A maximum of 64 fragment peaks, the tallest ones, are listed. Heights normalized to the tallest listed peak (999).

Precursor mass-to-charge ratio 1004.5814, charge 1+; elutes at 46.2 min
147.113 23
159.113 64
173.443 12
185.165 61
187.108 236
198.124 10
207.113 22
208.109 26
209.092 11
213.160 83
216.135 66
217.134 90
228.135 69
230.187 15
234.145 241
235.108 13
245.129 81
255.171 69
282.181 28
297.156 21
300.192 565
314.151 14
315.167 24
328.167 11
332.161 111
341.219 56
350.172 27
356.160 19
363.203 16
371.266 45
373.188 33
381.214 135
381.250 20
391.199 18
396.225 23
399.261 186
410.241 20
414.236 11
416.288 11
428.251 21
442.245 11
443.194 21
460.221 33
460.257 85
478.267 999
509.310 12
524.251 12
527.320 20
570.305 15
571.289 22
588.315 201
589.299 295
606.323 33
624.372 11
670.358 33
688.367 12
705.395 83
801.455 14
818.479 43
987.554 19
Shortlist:
1) SVIVQPFSK - 0.99
Mods: none | Elemental formula: C47H77N11O13 | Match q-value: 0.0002 | From protein: Zinc finger protein 280D (ZNF280D, Q6N043) | Organism: Homo sapiens | Observed mass: 1003.574 Da | Residues whose order the peaks leave open: S1-V2
Fragment ions: y(4) = 478.27, b(3) = 300.19, y(5)-NH3 = 589.30, y(2) = 234.15, b(2) = 187.11, y(5)-H2O = 588.32, b(4) = 399.26, y(3) = 381.21, internal-PFS = 332.16, internal-PF-CO = 217.13, y(4)-H2O = 460.26, internal-VI = 213.16, y(6) = 705.40, internal-PF = 245.13, internal-VQ = 228.14, y(2)-H2O = 216.14, a(2) = 159.11, internal-VI-CO = 185.17, internal-IVQ = 341.22, a(4) = 371.27, y(7) = 818.48, y(5) = 606.32, internal-QPF = 373.19, internal-QPFS = 460.22, y(1) = 147.11, internal-FS-CO = 207.11, b(5) = 527.32, b(4)-H2O = 381.25, precursor-NH3 = 987.55, y(3)-H2O = 363.20, y(7)-NH3 = 801.46, internal-PFS-H2O = 314.15, internal-FS = 235.11, b(5)-H2O = 509.31, y(6)-NH3 = 688.37, b(6) = 624.37

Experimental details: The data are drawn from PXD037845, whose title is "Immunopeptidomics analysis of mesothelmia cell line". Sample: Homo sapiens. No protease digestion was performed before the peptides were measured. The measurements were made on Orbitrap Fusion.